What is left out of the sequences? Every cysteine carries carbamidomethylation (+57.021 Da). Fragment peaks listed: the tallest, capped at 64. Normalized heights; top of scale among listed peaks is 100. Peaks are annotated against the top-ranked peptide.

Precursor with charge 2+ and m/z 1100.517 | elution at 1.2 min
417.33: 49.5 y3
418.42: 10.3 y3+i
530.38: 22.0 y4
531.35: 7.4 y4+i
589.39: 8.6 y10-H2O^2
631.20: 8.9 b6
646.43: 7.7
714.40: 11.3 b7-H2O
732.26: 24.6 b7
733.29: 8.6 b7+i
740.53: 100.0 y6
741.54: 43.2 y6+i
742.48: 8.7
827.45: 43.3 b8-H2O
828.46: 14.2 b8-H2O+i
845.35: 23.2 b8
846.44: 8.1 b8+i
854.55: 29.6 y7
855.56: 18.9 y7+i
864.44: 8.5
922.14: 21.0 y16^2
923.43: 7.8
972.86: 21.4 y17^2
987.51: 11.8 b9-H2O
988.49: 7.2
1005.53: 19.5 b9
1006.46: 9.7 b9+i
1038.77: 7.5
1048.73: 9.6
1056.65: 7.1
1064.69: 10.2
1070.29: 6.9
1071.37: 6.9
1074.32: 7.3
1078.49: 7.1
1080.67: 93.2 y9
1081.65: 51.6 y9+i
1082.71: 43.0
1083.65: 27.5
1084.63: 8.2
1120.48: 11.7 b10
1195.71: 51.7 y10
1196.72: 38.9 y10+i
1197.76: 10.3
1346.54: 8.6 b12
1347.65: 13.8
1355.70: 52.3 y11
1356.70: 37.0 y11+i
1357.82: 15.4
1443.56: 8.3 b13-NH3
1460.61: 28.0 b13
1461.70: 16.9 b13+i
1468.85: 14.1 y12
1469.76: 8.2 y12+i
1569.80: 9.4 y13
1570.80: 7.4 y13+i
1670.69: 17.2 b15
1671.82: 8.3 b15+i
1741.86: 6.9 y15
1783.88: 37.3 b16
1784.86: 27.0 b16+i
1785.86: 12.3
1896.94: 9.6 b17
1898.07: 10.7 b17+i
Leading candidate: [+42.0106]-DVTTGDTLCDPENPIILER - favoured
Measured neutral mass: 2199.019 Da

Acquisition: Cells pelleted and boiled in SDS buffer; SDS-PAGE with six gel slices per lane; TCEP reduction, iodoacetamide alkylation, trypsin digestion; label-free HPLC-ESI-MS/MS on an LTQ Orbitrap Velos Pro. Proteins were proteolysed with trypsin. The instrument used was LTQ Orbitrap Velos. Expect fragment mass errors of up to 0.5 m/z.